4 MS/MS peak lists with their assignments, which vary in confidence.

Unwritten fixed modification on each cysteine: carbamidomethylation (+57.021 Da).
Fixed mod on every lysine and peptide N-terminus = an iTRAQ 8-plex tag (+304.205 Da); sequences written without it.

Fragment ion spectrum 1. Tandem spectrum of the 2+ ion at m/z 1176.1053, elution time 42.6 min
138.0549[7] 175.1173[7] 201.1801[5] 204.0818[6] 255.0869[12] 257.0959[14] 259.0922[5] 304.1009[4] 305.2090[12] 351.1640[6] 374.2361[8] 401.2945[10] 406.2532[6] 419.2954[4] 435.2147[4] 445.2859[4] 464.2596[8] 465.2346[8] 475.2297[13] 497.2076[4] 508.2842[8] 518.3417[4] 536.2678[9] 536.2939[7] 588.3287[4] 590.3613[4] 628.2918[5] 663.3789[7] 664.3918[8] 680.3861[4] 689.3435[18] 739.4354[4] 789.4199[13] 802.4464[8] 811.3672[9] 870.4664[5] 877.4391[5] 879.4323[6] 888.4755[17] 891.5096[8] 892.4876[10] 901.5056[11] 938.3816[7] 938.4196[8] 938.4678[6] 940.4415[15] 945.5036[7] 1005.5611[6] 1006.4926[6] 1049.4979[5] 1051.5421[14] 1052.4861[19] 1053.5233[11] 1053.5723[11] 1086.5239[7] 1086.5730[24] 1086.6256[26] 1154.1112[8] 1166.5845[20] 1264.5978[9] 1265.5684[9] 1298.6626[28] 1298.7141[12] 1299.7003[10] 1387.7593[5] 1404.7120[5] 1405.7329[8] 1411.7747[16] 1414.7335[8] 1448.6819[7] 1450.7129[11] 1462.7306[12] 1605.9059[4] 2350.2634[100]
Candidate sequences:
1. CAPGVVGPTEADIDFDIIR at M+2 [favoured, 75%]
Assigned peaks:
mz,ion
175.1173,y1
305.2090,whole tag
401.2945,y3
465.2346,b1
508.2842,a2
536.2678,b2
663.3789,y5
789.4199,b5
870.4664,b6-H2O
888.4755,b6
891.5096,y7
945.5036,b7
1166.5845,parent-NH3^2
1404.7120,y12

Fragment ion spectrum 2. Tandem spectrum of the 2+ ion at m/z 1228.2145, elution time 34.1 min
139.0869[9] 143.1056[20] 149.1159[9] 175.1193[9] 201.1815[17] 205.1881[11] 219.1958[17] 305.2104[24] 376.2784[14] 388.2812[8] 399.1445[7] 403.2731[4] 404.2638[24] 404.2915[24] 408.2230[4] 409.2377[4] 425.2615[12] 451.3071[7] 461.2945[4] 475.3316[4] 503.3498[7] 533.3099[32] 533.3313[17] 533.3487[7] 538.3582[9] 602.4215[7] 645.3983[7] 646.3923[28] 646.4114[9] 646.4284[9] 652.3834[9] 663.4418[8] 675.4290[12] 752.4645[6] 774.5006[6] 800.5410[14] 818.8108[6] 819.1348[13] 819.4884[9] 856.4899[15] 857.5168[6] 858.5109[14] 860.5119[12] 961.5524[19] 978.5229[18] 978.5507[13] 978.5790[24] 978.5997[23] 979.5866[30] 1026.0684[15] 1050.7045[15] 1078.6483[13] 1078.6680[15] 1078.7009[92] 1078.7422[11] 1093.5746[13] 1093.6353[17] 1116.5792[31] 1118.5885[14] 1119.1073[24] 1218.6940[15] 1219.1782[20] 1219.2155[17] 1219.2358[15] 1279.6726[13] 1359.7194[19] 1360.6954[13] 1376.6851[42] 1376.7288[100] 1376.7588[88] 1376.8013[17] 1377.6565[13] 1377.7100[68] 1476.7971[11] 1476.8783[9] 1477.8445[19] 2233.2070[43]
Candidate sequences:
1. VELKPGEDLNVNIHLR at M+1 [secure, 99%]
Formula: C95[13C]14H184N30[15N]2O31; Source protein: Complement C3 (C3, A0ABI8ASK7)
Assigned peaks:
mz,ion
175.1193,y1
305.2104,whole tag
425.2615,y3
533.3313,b2
646.4114,b3
652.3834,y5
675.4290,internal ELK
961.5524,y14^2
978.5790,y8
979.5866,y8 M+1
1026.0684,y15^2
1050.7045,a4
1078.7009,b4
1218.6940,parent-H2O^2
1219.2155,parent-NH3^2
1279.6726,y11
1359.7194,y12-NH3
1376.7288,y12
1476.8783,b8

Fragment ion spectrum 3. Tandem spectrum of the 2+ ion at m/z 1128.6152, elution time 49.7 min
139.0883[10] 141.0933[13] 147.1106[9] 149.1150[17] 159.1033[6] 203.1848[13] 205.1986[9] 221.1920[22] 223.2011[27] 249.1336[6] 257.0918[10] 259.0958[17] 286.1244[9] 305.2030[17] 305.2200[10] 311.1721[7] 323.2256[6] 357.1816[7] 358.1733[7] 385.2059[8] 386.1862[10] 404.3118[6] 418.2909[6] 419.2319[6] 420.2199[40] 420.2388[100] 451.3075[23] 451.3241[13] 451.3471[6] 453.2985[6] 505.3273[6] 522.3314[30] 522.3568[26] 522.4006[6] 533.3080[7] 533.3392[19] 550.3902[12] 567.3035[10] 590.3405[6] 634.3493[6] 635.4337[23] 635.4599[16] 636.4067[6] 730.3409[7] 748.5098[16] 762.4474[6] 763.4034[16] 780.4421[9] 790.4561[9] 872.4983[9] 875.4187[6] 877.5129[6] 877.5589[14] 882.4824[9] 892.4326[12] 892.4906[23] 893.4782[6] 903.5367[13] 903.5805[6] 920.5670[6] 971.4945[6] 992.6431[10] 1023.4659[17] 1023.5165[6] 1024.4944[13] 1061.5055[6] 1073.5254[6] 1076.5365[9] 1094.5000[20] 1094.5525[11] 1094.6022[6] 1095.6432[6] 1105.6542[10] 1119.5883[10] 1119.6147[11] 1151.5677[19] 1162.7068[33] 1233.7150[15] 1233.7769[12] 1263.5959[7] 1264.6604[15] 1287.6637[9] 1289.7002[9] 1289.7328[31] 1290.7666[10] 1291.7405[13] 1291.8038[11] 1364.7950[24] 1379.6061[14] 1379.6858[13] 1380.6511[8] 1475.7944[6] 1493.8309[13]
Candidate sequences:
1. N(deam)LTEEMAGLDEIIAK [secure, 99%]
Formula: C84[13C]14H166N22[15N]2O33S; Source protein: Myosin-7 (MYH7, A0ABI7YM36)
Assigned peaks:
mz,ion
357.1816,internal AGLD
420.2388,b1
451.3241,y1
505.3273,a2
522.3568,y2
635.4337,y3
748.5098,y4
763.4034,b4
875.4187,b5-NH3
877.5589,y5
1023.5165,b6
1076.5365,b7-H2O
1094.5525,b7
1119.6147,parent-H2O^2
1151.5677,b8
1162.7068,y8
1233.7150,y9
1264.6604,b9
1364.7950,y10
1379.6858,b10
1475.7944,y11-H2O
1493.8309,y11

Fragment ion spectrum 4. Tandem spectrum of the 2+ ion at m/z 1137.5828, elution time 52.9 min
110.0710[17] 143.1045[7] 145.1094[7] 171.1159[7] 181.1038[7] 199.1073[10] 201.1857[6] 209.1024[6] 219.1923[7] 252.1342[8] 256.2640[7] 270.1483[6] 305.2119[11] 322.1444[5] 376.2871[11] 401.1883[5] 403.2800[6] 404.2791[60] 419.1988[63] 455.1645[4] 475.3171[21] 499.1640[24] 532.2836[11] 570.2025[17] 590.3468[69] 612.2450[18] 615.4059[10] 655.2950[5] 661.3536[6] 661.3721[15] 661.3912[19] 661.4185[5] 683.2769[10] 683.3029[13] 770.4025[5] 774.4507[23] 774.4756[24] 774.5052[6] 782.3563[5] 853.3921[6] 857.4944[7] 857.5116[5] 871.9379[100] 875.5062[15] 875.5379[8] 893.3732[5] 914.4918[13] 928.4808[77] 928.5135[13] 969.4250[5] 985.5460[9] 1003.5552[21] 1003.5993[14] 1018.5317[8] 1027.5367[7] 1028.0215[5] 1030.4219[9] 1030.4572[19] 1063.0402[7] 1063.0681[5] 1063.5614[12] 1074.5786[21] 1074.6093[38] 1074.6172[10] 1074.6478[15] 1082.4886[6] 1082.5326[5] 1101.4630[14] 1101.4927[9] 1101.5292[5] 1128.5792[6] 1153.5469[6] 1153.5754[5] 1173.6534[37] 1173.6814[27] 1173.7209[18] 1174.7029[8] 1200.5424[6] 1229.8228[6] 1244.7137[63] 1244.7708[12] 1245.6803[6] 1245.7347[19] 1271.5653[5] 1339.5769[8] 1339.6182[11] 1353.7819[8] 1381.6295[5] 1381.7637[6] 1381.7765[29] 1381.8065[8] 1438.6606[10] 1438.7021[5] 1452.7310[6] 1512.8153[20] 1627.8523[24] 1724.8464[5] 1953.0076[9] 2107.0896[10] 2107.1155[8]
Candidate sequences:
1. VADALTQAVAHMDDLPTAM [secure, 99%]
Formula: C90[13C]7H160N25[15N]O32S2
Assigned peaks:
mz,ion
110.0710,H immonium
199.1073,internal PT
209.1024,internal AH
305.2119,whole tag
322.1444,y3
376.2871,a1
401.1883,y4-H2O
404.2791,b1
419.1988,y4
475.3171,b2
499.1640,internal HMDD
532.2836,y5
590.3468,b3
661.3912,b4
774.4756,b5
857.5116,b6-H2O
871.9379,b14^2
875.5062,b6
893.3732,y8
928.4808,b15^2
985.5460,b7-H2O
1003.5552,b7
1018.5317,b17-H2O^2
1027.5367,b17^2
1030.4219,y9
1063.0402,b18^2
1074.6093,b8
1101.4630,y10
1128.5792,parent-H2O^2
1173.6814,b9
1200.5424,y11
1244.7137,b10
1271.5653,y12
1353.7819,a11
1381.6295,y13-H2O
1381.7765,b11
1512.8153,b12
1627.8523,b13
1724.8464,b14-H2O
1953.0076,b16
2107.0896,b18-H2O

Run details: The sample analysed here came from Felis catus. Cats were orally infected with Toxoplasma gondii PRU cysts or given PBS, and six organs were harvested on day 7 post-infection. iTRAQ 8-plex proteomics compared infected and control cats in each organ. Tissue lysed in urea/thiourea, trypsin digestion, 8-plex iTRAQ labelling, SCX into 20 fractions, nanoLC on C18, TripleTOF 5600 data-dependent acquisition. Proteolysis: trypsin. The instrument in this experiment was TripleTOF 5600.